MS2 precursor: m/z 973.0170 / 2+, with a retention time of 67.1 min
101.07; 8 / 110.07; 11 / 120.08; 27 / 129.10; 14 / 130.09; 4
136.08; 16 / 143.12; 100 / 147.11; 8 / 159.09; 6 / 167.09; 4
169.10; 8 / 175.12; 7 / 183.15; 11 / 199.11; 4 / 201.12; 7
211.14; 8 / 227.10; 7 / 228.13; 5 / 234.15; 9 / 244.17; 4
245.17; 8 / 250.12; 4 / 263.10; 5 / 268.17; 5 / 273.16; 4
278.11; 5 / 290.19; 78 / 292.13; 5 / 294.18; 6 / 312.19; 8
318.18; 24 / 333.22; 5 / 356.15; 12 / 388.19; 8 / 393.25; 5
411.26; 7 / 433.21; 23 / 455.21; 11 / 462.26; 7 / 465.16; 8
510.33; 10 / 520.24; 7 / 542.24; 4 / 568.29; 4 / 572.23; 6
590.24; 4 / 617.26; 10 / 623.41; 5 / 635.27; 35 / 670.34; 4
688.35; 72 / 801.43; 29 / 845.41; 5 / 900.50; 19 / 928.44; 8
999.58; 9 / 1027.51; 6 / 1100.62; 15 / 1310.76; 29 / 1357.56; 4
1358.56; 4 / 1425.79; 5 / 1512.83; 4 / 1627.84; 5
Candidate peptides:
1) (+57.02)-LFDSDPITVVLPEEVSK (moderate, 75%)
2) another sequence or form (very low, 25%)
Peak assignments:
ion	m/z
Imm-F	120.08
y1-H2O	129.10
y1-NH3	130.09
a1	143.12
y1	147.11
internal-PI-CO	183.15
internal-PE-CO	199.11
internal-TV	201.12
internal-PI	211.14
internal-PE	227.10
y2	234.15
internal-FD	263.10
a2	290.19
internal-PIT-H2O	294.18
internal-PIT	312.19
b2	318.18
y3	333.22
internal-PEE	356.15
internal-PITV	411.26
b3	433.21
internal-PEEV	455.21
y4	462.26
internal-FDSD	465.16
internal-PITVV	510.33
b4	520.24
internal-PEEVS	542.24
b5-H2O	617.26
internal-PITVVL	623.41
b5	635.27
y6-H2O	670.34
y6	688.35
y7	801.43
b7	845.41
y8	900.50
b8-H2O	928.44
y9	999.58
b9-H2O	1027.51
y10	1100.62
y12	1310.76
y13	1425.79
y14	1512.83
y15	1627.84

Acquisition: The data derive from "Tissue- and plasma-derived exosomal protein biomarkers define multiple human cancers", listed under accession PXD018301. Species listed for the study: Homo sapiens and Mus musculus. Sample conditions: strain: 4T1 (breast cancer cell line); material: exosomes from cell culture supernatant; extract: sequential ultracentrifugation, tryptic digest. Protein cleavage by trypsin. Fragmentation mode: HCD.